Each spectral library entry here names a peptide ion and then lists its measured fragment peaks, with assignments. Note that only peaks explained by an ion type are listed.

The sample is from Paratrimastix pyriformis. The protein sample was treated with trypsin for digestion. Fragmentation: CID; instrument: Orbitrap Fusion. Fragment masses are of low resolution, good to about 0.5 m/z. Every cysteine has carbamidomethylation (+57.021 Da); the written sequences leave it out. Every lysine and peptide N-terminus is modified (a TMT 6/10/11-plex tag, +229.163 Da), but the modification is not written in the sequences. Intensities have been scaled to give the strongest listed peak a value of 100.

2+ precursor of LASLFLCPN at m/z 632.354
213.14 <3> (y2-NH3)
230.15 <43> (y2)
372.16 <2> (y3-H2O)
390.13 <17> (y3)
391.03 <1> (y3 iso1)
503.24 <4> (y4)
614.41 <4> (b4)
650.29 <3> (y5)
761.44 <8> (b5)
874.63 <26> (b6)
1034.69 <100> (b7)
Confidence: high, 99%